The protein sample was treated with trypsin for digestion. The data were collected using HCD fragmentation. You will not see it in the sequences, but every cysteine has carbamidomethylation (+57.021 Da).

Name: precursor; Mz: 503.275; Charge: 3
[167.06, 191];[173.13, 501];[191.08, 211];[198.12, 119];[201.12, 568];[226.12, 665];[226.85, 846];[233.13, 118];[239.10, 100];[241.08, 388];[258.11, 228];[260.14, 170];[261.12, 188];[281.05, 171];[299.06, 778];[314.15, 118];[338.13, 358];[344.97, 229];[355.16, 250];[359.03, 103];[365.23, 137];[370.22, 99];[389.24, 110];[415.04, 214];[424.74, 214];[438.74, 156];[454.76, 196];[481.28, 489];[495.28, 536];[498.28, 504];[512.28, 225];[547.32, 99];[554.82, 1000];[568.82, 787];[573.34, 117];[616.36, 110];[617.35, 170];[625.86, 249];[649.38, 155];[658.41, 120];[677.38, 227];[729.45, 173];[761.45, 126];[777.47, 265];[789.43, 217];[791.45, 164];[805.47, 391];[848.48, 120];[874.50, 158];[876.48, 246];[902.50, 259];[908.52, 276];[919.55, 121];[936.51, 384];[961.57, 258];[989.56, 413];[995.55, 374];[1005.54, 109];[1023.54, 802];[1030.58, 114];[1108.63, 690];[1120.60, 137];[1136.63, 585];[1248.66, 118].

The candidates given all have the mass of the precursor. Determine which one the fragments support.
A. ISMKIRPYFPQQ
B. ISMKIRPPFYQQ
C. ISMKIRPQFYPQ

Select A (ISMKIRPYFPQQ). Matches (b and y ions) = 9 for A, 5 for B and 4 for C.

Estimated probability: 99%
Ion assignments: 568.82: b9++; 1108.63: a9; 1136.63: b9; 201.12: b2; 495.28: b8++; 173.13: a2; 989.56: b8; 961.57: a8; 355.16: y3-NH3; 258.11: y2-NH3; 729.45: b6; 617.35: b10++; 365.23: b6++; 314.15: b3-H2O; 573.34: b5